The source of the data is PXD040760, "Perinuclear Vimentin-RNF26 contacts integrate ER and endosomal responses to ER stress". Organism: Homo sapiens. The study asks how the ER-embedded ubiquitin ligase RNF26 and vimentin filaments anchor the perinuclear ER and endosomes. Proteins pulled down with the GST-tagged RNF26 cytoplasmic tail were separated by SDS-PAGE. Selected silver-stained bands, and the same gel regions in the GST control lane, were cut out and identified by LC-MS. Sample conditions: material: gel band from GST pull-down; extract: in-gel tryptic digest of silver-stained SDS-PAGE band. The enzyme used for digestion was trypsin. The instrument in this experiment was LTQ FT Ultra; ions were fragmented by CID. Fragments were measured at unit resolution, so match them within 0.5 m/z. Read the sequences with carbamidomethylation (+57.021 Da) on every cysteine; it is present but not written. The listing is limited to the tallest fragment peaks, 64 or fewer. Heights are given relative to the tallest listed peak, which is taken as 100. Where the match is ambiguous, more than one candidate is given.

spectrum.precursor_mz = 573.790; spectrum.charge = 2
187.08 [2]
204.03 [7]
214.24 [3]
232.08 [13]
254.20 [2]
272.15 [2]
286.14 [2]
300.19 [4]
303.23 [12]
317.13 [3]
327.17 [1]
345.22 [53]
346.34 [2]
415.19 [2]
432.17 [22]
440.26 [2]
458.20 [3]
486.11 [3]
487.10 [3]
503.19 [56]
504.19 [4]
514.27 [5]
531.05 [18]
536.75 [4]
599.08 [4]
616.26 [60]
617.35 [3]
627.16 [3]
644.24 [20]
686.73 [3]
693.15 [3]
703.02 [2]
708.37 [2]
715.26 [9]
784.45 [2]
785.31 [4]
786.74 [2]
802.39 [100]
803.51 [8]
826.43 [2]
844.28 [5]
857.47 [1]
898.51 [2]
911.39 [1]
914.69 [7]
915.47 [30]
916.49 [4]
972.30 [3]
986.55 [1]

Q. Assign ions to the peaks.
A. y2 (303.23); y3 (432.17); y4 (503.19); y5 (616.26); y6 (802.39); y7 (915.47); y7^2 (458.20); b2 (232.08); b3 (345.22); b4 (531.05); b5 (644.24); b6 (715.26); b7 (844.28); b8 (972.30); y4-NH3 (486.11); y6-NH3 (785.31); y7-NH3 (898.51); b7-H2O (826.43); a2 (204.03); a3 (317.13); y4 iso1 (504.19); y5 iso1 (617.35); y6 iso1 (803.51); y7 iso1 (916.49)

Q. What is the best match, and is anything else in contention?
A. CAIWLAEQR - 99%

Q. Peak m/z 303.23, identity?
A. m/z 303.23 = y2; the last 2 residues (QR), charge 1+.